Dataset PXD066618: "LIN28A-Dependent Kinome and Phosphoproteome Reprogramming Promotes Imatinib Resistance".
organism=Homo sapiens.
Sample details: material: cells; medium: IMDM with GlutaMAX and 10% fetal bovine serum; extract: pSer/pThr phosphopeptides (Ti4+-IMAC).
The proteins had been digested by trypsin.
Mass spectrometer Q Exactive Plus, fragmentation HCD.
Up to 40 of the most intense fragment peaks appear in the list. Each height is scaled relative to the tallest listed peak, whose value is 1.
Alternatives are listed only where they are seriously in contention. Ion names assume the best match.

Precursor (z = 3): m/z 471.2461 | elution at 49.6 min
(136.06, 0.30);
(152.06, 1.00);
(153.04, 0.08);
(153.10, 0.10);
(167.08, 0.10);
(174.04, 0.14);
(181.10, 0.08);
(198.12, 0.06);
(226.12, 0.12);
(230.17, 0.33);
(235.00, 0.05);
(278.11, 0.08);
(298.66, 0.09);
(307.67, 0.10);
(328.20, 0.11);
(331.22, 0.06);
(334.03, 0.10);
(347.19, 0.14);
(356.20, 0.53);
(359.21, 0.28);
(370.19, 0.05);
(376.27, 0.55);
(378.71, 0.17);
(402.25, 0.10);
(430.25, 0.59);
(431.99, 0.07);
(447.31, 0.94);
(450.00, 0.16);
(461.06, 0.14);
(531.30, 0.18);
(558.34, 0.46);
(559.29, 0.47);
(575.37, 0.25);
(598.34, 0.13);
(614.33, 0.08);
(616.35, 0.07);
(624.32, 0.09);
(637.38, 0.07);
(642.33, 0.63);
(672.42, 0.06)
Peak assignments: 376.27: y1 +K[+229.1629], 447.31: y2 +A, 575.37: y3 +Q, 672.42: y4 +P, 359.21: b1 +[+229.1629]-E, 430.25: b2 +A, 559.29: b3 +E, 558.34: y3-17, 328.20: y4-17^2+, 642.33: b4-98, 331.22: a1, 402.25: a2, 531.30: a3, 198.12: int(PQ-28), 226.12: int(PQ), 230.17: cleaved tag
ID: [+229.1629]-EAET[+79.9663]PQAK[+229.1629], 0.99
Mods: a TMT 6/10/11-plex tag on the N-terminus, phosphorylation on T4 and a TMT 6/10/11-plex tag on K8
Elemental formula: C52[13C]8H101N12[15N]2O22P
Theoretical neutral mass: 1410.7162 Da
Bond coverage: 7 of 7
Protein: Nucleolar and coiled-body phosphoprotein 1 (NOLC1, Q14978)
Protein's organism: Homo sapiens